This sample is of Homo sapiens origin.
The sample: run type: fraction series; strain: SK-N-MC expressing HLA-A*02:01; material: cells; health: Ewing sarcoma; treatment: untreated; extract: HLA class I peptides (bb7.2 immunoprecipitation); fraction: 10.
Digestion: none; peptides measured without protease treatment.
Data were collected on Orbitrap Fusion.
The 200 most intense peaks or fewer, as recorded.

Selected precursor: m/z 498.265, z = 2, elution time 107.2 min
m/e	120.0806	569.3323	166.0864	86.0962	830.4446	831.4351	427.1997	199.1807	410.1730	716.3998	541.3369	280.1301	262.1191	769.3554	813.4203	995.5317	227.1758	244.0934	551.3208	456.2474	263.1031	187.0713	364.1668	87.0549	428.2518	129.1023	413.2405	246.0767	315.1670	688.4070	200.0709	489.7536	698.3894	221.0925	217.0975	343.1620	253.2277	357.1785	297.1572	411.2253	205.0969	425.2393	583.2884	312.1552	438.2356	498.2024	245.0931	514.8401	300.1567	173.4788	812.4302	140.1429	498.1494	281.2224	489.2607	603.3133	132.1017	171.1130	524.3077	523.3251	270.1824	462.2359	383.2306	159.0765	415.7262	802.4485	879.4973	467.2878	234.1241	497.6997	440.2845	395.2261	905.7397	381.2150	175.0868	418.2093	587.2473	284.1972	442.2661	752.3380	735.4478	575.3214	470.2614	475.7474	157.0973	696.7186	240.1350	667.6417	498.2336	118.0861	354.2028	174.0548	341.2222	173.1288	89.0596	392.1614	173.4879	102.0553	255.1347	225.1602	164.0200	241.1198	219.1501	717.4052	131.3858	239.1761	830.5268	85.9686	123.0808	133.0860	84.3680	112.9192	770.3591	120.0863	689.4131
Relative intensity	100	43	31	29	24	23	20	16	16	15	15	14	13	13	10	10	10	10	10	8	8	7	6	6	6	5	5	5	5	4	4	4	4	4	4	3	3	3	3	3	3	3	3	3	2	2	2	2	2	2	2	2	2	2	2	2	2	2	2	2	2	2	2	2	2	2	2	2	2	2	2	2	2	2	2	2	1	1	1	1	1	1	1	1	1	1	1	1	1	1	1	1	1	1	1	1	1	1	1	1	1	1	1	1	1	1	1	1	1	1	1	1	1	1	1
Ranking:
1. LLGEGVFNF | near certain
Elemental formula: C48H70N10O13
Calculated mass: 994.5124 Da
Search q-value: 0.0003
Precursor neutral mass: 994.515 Da
What each peak is: L/I immonium 86.0962, N immonium 87.0549, E immonium 102.0553, F immonium 120.0806, internal GV-CO 129.1023, internal GV 157.0973, internal GE-CO 159.0765, y1 166.0864, internal LG 171.1130, internal GE 187.0713, a2 199.1807, b2 227.1758, internal GEG 244.0934, y2-H2O 262.1191, y2-NH3 263.1031, y2 280.1301, b3 284.1972, internal LGE 300.1567, internal GEGV 343.1620, internal LGEG 357.1785, b4-H2O 395.2261, y3-NH3 410.1730, b4 413.2405, internal GVFN 418.2093, y3 427.1997, a5 442.2661, b5 470.2614, parent-H2O++ 489.2607, parent-NH3++ 489.7536, a6 541.3369, b6-H2O 551.3208, b6 569.3323, y5 583.2884, a7 688.4070, a7 isotope 689.4131, b7-H2O 698.3894, b7 716.3998, b7 isotope 717.4052, y7 769.3554, y7 isotope 770.3591, a8 802.4485, b8-H2O 812.4302, b8-NH3 813.4203, b8 830.4446